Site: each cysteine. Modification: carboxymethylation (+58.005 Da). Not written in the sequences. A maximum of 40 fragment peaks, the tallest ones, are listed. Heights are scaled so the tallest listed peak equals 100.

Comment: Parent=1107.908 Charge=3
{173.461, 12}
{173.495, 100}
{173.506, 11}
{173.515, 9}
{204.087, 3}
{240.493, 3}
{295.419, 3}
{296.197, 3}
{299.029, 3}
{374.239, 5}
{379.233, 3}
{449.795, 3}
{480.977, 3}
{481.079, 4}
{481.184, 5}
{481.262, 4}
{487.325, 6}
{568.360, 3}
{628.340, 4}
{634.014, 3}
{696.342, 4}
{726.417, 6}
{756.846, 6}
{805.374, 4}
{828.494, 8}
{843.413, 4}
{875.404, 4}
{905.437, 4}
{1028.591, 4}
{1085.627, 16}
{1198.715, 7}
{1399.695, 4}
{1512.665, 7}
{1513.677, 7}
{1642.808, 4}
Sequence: FLVDGQWTHDPSEPVVTSQLGTVNNIIQVK (90%)
PTMs: none | Elemental formula: C149H233N39O47 | Intensity explained: 26% | Cleavages seen: 8 of 29 | Residues the ladder does not order: F1-E13, V15-Q19, T22-V23, N24-I26, Q28-K30
Peak labels: 374.239 [y3], 487.325 [y4], 828.494 [y7], 1028.591 [y9], 1085.627 [y10], 1198.715 [y11], 1512.665 [b13], 756.846 [b13 2+], 805.374 [b14 2+], 296.197 [internal-PVV], 1513.677 [b13 isotope]

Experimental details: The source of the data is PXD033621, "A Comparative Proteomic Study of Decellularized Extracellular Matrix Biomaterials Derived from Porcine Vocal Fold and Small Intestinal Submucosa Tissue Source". Derived from Sus scrofa. Experimental condition: material: vocal fold; treatment: decellularized. The digest was prepared with trypsin. MS used: Orbitrap Fusion.